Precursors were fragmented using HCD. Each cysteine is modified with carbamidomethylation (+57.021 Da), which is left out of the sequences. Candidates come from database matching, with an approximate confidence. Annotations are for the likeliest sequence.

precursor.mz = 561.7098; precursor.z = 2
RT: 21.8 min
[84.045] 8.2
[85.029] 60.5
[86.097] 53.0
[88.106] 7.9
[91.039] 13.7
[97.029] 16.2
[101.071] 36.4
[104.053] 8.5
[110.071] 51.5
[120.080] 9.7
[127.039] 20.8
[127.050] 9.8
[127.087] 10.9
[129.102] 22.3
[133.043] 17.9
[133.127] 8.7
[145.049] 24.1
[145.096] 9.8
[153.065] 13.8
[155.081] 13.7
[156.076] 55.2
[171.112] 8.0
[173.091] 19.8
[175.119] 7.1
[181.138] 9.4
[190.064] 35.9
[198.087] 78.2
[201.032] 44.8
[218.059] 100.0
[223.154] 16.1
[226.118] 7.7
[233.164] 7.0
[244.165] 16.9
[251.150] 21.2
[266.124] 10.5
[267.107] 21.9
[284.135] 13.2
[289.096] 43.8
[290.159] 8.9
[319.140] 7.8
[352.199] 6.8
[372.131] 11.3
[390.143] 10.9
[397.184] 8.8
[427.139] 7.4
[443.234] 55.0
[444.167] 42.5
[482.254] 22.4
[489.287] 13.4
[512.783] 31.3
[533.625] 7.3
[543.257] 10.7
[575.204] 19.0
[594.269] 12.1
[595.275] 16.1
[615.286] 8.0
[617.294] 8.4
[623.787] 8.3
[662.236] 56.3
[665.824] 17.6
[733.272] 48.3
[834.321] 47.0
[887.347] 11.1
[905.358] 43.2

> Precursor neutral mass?
Take the m/z, subtract 1.00728, multiply what remains by 2, and you get 1121.405 Da.

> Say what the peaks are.
156.076  y1
284.135  y2
444.167  y3
575.204  y4
662.236  y5
733.272  y6
834.321  y7
905.358  y8
218.059  b2
289.096  b3
390.143  b4
266.124  y2-H2O
267.107  y2-NH3
427.139  y3-NH3
887.347  y8-H2O
372.131  b4-H2O
190.064  a2
145.096  internal AT-CO
155.081  internal AT-H2O
173.091  internal AT
84.045  Imm-Q-NH3
101.071  Imm-Q
104.053  Imm-M
110.071  Imm-H
133.043  Imm-C(cam)

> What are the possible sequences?
GCATASMCQH
Match probability: 99%

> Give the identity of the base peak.
m/z 218.059 is assigned as b2, that is, the first 2 residues (GC), charge 1+.